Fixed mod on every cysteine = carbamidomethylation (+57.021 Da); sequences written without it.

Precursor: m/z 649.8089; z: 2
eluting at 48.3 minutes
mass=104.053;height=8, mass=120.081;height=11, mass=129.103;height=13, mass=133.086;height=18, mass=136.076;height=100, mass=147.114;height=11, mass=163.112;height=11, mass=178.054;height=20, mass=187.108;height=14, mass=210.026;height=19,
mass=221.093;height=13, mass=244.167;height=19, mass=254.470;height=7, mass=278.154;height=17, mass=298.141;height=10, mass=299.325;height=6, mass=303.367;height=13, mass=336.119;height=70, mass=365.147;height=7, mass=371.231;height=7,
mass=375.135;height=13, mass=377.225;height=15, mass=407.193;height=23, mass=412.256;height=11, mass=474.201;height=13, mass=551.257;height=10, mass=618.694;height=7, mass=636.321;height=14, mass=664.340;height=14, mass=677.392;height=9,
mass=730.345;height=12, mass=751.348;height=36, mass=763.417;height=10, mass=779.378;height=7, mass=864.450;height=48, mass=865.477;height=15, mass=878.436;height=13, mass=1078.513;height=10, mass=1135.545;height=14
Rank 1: YGDVIDCVVMK, probability 99%
Modified residues: only the fixed ones | Formula: C56H91N13O18S2 | Bond coverage: 8 of 10 | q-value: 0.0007
Annotated peaks:
mz,ion
104.05,M immonium
129.10,y1-H2O+
136.08,Y immonium
147.11,y1+
221.09,b2+
278.15,y2+
336.12,b3+
375.14,int. DCV
377.23,y3+
474.20,int. DCVV
636.32,y5+
751.35,y6+
1078.51,y9+
1135.55,y10+

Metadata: Proteins were proteolysed with trypsin. Precursors were fragmented using HCD; instrument: Q Exactive.